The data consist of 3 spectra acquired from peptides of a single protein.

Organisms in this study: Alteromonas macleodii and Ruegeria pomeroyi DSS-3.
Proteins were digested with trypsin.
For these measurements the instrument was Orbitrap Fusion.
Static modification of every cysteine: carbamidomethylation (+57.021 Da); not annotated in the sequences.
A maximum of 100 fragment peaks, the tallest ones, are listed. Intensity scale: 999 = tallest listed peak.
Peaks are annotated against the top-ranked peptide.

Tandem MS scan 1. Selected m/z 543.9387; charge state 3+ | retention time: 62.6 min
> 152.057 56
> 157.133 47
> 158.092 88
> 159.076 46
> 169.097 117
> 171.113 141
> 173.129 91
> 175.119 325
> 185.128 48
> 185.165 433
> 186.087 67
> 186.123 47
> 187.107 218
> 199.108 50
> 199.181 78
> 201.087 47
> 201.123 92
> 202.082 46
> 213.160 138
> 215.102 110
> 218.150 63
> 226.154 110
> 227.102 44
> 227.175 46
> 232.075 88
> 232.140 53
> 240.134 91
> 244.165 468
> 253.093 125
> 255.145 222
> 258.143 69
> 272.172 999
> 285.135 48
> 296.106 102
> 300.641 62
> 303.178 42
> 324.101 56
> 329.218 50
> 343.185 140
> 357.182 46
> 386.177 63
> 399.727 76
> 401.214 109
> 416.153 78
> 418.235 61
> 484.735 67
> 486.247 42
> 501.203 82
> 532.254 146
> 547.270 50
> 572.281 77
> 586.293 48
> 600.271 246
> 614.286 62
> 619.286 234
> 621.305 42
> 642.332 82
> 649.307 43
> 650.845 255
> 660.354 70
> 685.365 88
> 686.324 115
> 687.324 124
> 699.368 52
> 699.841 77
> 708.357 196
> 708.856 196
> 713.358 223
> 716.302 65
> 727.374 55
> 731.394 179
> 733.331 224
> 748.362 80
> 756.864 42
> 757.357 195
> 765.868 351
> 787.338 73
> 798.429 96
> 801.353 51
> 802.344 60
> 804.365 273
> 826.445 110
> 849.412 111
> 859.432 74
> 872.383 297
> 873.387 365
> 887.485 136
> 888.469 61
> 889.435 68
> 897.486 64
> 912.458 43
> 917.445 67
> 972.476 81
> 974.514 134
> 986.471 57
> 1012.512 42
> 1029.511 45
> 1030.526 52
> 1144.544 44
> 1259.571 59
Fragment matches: 175.119 -> y1; 272.172 -> y2; 401.214 -> y3; 532.254 -> y4; 619.286 -> y5; 733.331 -> y6; 804.365 -> y7; 917.445 -> y8; 1030.526 -> y9; 650.845 -> y11++; 708.357 -> y12++; 765.868 -> y13++; 215.102 -> b2; 600.271 -> b5; 300.641 -> b5++; 713.358 -> b6; 357.182 -> b6++; 826.445 -> b7; 897.486 -> b8; 158.092 -> y1-NH3; 255.145 -> y2-NH3; 716.302 -> y6-NH3; 787.338 -> y7-NH3; 642.332 -> y11-NH3++; 699.841 -> y12-NH3++; 756.864 -> y13-H2O++; 757.357 -> y13-NH3++; 187.107 -> a2; 685.365 -> a6; 157.133 -> internal IA-CO; 185.128 -> internal IA; 186.087 -> internal AN; 199.108 -> internal EP-CO; 199.181 -> internal II-CO; 202.082 -> internal NS; 227.102 -> internal EP; 227.175 -> internal II; 386.177 -> internal DNR; 501.203 -> internal DDNR; 708.856 -> y12++ iso1
Top candidate: VDDNRIIANSMEPR (0.99)
Another precursor seems to contribute: LVADNSFYR (2+, m/z 542.77): 213.160 -> b2; 572.281 -> y4; 686.324 -> y5; 801.353 -> y6; 872.383 -> y7

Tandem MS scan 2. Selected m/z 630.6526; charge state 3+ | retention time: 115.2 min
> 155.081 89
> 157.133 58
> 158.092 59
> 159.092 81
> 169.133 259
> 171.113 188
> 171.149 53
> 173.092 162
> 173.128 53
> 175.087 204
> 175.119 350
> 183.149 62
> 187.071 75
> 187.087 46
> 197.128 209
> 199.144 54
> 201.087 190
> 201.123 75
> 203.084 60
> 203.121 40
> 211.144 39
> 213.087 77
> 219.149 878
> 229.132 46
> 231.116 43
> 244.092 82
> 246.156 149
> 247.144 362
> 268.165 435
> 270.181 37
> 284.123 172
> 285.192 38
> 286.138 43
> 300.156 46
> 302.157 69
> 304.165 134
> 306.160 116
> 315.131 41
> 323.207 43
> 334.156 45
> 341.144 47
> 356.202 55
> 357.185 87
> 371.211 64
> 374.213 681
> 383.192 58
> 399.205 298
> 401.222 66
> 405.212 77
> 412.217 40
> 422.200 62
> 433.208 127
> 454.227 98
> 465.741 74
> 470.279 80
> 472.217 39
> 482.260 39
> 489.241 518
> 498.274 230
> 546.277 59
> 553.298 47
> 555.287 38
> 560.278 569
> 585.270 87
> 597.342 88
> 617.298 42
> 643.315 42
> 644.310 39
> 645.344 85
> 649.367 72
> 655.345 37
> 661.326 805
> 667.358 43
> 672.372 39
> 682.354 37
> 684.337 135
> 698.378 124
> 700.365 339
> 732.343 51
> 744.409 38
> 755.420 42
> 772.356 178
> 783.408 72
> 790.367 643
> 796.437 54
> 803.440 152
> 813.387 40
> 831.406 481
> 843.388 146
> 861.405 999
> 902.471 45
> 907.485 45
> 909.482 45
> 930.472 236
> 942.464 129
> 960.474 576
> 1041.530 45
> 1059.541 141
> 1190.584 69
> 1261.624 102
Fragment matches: 175.119 -> y1; 246.156 -> y2; 374.213 -> y3; 489.241 -> y4; 560.278 -> y5; 661.326 -> y6; 790.367 -> y7; 861.405 -> y8; 960.474 -> y9; 1059.541 -> y10; 1190.584 -> y11; 1261.624 -> y12; 247.144 -> b2; 304.165 -> b3; 433.208 -> b4; 700.365 -> b7; 831.406 -> b8; 930.472 -> b9; 158.092 -> y1-NH3; 356.202 -> y3-H2O; 357.185 -> y3-NH3; 472.217 -> y4-NH3; 643.315 -> y6-H2O; 772.356 -> y7-H2O; 843.388 -> y8-H2O; 422.200 -> y8-H2O++; 942.464 -> y9-H2O; 1041.530 -> y10-H2O; 229.132 -> b2-H2O; 682.354 -> b7-H2O; 219.149 -> a2; 405.212 -> a4; 672.372 -> a7; 155.081 -> internal TA-H2O; 169.133 -> internal PV-CO; 171.113 -> internal VA; 171.149 -> internal VV-CO; 173.092 -> internal TA; 187.071 -> internal GE; 197.128 -> internal PV; 199.144 -> internal VV; 201.087 -> internal AE; 203.084 -> internal AM; 203.121 -> internal MV-CO; 231.116 -> internal MV; 244.092 -> internal DQ; 268.165 -> internal PVA; 270.181 -> internal VVA; 284.123 -> internal GEP; 286.138 -> internal VGE; 300.156 -> internal VAE; 315.131 -> internal ADQ; 383.192 -> internal VGEP; 399.205 -> internal PVAM; 401.222 -> internal VAMV; 498.274 -> internal PVAMV; 597.342 -> internal PVAMVV
Top candidate: FVGEPVAMVVAETADQAR (0.99)

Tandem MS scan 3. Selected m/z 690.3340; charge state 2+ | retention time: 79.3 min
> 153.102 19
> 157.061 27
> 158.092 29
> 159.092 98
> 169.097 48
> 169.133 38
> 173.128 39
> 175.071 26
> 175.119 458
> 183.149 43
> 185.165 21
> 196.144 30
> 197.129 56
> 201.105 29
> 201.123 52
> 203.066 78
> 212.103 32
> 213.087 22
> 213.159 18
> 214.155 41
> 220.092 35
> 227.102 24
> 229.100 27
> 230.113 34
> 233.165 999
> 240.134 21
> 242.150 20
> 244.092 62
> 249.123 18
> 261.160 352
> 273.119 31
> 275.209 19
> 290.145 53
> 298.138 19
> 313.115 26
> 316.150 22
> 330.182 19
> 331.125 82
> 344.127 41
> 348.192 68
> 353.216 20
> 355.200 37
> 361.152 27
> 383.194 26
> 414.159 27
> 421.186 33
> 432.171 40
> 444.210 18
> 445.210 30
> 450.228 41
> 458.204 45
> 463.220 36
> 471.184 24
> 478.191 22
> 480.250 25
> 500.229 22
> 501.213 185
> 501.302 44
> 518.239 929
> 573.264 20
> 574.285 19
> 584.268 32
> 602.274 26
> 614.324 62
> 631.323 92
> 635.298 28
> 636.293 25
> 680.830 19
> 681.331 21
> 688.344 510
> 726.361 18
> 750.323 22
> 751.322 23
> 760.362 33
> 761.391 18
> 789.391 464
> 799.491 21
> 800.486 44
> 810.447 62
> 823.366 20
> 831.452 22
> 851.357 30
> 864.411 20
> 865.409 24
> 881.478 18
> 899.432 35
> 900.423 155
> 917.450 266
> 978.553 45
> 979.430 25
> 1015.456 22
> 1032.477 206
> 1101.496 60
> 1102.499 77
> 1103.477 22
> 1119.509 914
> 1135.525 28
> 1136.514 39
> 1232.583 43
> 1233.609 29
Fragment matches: 175.119 -> y1; 290.145 -> y2; 421.186 -> y3; 518.239 -> y4; 631.323 -> y5; 688.344 -> y6; 789.391 -> y7; 917.450 -> y8; 1032.477 -> y9; 1119.509 -> y10; 1232.583 -> y11; 261.160 -> b2; 348.192 -> b3; 463.220 -> b4; 158.092 -> y1-NH3; 273.119 -> y2-NH3; 500.229 -> y4-H2O; 501.213 -> y4-NH3; 899.432 -> y8-H2O; 900.423 -> y8-NH3; 450.228 -> y8-H2O++; 1015.456 -> y9-NH3; 1101.496 -> y10-H2O; 330.182 -> b3-H2O; 445.210 -> b4-H2O; 573.264 -> b5-H2O; 233.165 -> a2; 681.331 -> precursor-H2O++; 173.128 -> internal LS-CO; 175.071 -> internal SD-CO; 201.105 -> internal PM-CO; 201.123 -> internal LS; 203.066 -> internal SD; 212.103 -> internal QT-H2O; 229.100 -> internal PM; 230.113 -> internal QT; 244.092 -> internal DQ; 298.138 -> internal LSD-H2O; 313.115 -> internal SDQ-H2O; 316.150 -> internal LSD; 331.125 -> internal SDQ; 344.127 -> internal PMD; 432.171 -> internal SDQT; 444.210 -> internal LSDQ; 1102.499 -> y10-H2O iso1
Top candidate: FLSDQTGLPMDR (0.99)

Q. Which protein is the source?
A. Xanthine dehydrogenase family protein, large subunit (SPO3019, Q5LP33, Ruegeria pomeroyi).

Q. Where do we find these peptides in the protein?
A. FVGEPVAMVVAETADQAR (109-126), VDDNRIIANSMEPR (187-200), FLSDQTGLPMDR (496-507).

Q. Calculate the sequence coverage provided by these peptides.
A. Covered residues: 44/763 (6%).